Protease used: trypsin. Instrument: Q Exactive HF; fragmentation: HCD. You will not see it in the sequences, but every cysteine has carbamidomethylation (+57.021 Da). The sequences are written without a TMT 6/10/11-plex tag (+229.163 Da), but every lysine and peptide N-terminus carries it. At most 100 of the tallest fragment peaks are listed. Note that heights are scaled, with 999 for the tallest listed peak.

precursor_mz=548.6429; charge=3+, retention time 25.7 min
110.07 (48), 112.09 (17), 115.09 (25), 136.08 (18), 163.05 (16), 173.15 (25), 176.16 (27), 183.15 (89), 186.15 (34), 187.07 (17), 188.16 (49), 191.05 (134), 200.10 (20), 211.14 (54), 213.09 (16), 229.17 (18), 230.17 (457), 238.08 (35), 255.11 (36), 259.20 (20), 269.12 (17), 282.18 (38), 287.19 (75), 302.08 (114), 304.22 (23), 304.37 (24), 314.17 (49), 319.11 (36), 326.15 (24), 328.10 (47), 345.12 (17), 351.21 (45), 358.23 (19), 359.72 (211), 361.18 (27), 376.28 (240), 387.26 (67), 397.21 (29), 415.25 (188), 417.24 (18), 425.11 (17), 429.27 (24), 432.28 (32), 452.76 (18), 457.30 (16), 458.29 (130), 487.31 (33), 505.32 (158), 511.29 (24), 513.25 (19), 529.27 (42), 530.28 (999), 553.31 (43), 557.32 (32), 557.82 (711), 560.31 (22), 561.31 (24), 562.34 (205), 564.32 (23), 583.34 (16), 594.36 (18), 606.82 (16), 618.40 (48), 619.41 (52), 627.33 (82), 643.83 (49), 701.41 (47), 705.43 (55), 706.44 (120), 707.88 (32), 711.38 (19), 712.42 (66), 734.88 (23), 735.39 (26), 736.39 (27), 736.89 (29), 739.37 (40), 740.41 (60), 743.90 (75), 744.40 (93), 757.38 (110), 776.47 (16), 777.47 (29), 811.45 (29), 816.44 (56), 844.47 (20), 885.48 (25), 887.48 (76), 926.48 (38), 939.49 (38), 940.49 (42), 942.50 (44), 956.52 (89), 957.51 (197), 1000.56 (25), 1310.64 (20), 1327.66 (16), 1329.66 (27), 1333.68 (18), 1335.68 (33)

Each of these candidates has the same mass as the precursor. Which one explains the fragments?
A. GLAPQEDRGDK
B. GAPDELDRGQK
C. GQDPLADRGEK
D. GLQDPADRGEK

C. Matched b and y ions stand at 3 for A, 3 for B, 14 for C and 10 for D.

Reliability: 99%
Annotation: 112.09 is R-NH3 immonium | 183.15 is internal PL-CO | 187.07 is internal AD | 211.14 is internal PL | 213.09 is internal DP | 230.17 is tag ion | 259.20 is a1 | 282.18 is internal PLA | 287.19 is b1 | 351.21 is y4-NH3 2+ | 359.72 is y4 2+ | 376.28 is y1 | 387.26 is a2 | 397.21 is internal DPLA | 415.25 is b2 | 417.24 is y5 2+ | 452.76 is y6 2+ | 487.31 is y2-H2O | 505.32 is y2 | 513.25 is b3-NH3 | 530.28 is b3 | 553.31 is internal PLADR | 557.82 is y8 2+ | 562.34 is y3 | 606.82 is y9-NH3 2+ | 627.33 is b4 | 701.41 is y4-NH3 | 712.42 is a5 | 740.41 is b5 | 811.45 is b6 | 816.44 is y5-NH3 | 887.48 is y6-NH3 | 926.48 is b7 | 1000.56 is y7-NH3